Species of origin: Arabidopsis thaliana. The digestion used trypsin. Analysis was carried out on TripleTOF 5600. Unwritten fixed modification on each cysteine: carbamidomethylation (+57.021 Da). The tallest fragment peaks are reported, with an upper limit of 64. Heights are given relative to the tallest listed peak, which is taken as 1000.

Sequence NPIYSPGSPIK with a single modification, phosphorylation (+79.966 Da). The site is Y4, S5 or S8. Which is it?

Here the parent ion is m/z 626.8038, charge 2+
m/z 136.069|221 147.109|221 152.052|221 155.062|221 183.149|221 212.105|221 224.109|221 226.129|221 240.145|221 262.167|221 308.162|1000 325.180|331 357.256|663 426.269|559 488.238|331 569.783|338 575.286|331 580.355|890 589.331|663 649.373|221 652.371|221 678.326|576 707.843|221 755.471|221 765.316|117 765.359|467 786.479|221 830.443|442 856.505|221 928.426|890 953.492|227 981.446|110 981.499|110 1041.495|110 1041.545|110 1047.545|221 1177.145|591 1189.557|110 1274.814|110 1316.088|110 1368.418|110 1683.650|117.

The site of modification is S8; the peptide is NPIYSPGS(+79.97)PIK. The assignment to S8 agrees with b5 at 575.286 and y6 at 678.326, while the assignment to S5 does not. The evidence from b5 at 575.286, y6 at 678.326 and y7 at 765.359 fits S8 and not Y4.

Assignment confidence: 99%
Labelled peaks:
357.256 y3
678.326 y6
765.359 y7
928.426 y8
1041.495 y9
569.783 y10(2+)
212.105 b2
575.286 b5
426.269 y4-H3PO4
580.355 y6-H3PO4
830.443 y8-H3PO4
308.162 b3-NH3